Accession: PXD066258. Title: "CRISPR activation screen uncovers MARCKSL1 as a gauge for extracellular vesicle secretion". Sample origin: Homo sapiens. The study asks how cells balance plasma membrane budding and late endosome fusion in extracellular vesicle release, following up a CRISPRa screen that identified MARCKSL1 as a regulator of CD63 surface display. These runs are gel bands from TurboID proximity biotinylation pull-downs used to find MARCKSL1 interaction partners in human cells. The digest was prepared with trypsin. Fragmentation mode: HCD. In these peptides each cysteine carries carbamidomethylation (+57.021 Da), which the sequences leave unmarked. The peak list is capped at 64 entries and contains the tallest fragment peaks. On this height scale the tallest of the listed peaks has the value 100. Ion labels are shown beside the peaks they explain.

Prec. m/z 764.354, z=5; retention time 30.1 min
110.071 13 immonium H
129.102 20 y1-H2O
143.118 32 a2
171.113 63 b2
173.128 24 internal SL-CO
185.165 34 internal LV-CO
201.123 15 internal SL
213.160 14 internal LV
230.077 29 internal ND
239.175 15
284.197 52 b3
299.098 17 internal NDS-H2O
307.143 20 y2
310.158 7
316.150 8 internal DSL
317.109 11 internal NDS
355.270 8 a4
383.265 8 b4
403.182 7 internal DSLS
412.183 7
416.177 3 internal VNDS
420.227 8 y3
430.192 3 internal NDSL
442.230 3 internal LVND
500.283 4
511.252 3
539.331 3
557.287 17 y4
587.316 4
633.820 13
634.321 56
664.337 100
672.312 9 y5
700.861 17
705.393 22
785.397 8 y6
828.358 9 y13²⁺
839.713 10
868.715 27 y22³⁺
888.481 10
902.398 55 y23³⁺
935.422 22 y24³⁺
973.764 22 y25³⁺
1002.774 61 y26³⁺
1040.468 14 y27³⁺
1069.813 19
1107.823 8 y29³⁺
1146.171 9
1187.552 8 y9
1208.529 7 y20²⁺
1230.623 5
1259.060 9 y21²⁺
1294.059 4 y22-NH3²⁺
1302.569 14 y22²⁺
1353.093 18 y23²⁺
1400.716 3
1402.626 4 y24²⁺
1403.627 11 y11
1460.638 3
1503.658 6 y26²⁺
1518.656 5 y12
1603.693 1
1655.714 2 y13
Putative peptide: VALVNDSLSDVTSTTSSRVDDHDSEEICLDHLCK 0.99
Mods: only the fixed ones | Formula: C155H253N45O63S2 | Intensity explained: 70% | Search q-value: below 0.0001 | Protein match: Zinc finger CCCH-type antiviral protein 1 (ZC3HAV1, Q7Z2W4) | Species: Homo sapiens | Neutral mass: 3816.734 Da